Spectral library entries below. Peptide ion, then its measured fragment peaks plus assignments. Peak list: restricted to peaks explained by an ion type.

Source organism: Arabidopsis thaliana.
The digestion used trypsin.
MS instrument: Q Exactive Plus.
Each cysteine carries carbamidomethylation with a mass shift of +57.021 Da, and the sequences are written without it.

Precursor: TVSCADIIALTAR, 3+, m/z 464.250
(157.133,139)[internal IA-CO]  (158.092,53)[y1-NH3]  (173.091,35)[internal TA]  (173.128,485)[a2]  (175.119,248)[y1]
(185.129,82)[internal IA]  (187.070,36)[internal AD]  (201.122,183)[b2]  (220.075,30)[internal SC-CO]  (229.128,41)[y2-NH3]
(246.156,77)[y2]  (248.069,167)[internal SC]  (330.173,67)[y3-NH3]  (347.102,108)[internal CAD]  (347.205,315)[y3]
(434.136,298)[internal SCAD]  (442.280,30)[y4-H2O]  (443.261,32)[y4-NH3]  (460.291,441)[y4]  (501.209,29)[b5-H2O]
(513.313,32)[y5-H2O]  (514.296,35)[y5-NH3]  (519.221,56)[b5]  (531.326,999)[y5]  (616.232,81)[b6-H2O]
(634.247,199)[b6]  (644.415,239)[y6]  (729.314,80)[b7-H2O]  (747.333,49)[b7]  (757.495,42)[y7]
(872.524,43)[y8]  (943.568,45)[y9]
Confidence: very strong, 99%

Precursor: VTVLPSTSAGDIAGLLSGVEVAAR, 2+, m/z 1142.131
(173.127,23)[a2]  (175.119,116)[y1]  (183.111,146)[b2-H2O]  (185.090,22)[internal PS]  (185.128,53)[internal IA]
(185.164,59)[internal VL-CO]  (201.122,157)[b2]  (213.159,23)[internal VL]  (246.155,40)[y2]  (268.128,57)[internal PST-H2O]
(282.180,999)[b3-H2O]  (286.137,56)[internal PST]  (300.193,237)[b3]  (317.193,80)[y3]  (385.282,100)[a4]
(413.272,119)[b4]  (416.258,54)[y4]  (545.306,99)[y5]  (701.393,87)[y7]  (788.432,133)[y8]
(901.505,133)[y9]  (935.992,139)[y20(2+)]  (1071.607,218)[y11]  (1255.727,123)[y13]  (1427.774,137)[y15]
(1585.862,118)[y17]  (1870.991,361)[y20]
Confidence: very strong, 99%

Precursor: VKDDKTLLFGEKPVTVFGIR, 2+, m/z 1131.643
(120.080,37)[immonium F]  (175.118,369)[y1]  (228.169,103)[b2]  (343.194,109)[b3]  (345.222,143)[y3]
(458.221,232)[b4]  (492.287,242)[y4]  (586.322,474)[b5]  (591.366,84)[y5]  (669.348,61)[b6-H2O]
(687.360,236)[b6]  (692.400,120)[y6]  (782.433,112)[b7-H2O]  (800.441,394)[b7]  (885.541,40)[a8]
(888.518,821)[y8]  (895.523,62)[b8-H2O]  (903.036,204)[y16(2+)]  (913.528,821)[b8]  (960.560,172)[y17(2+)]
(1016.605,438)[y9]  (1018.057,95)[y18(2+)]  (1060.599,581)[b9]  (1082.124,36)[y19(2+)]  (1117.618,104)[b10]
(1122.634,197)[parent-H2O(2+)]  (1145.671,164)[y10]  (1202.664,972)[y11]  (1246.651,243)[b11]  (1349.742,999)[y12]
(1462.834,561)[y13]  (1575.945,263)[y14]  (1676.993,291)[y15]  (1770.988,34)[b16]
Confidence: very strong, 99%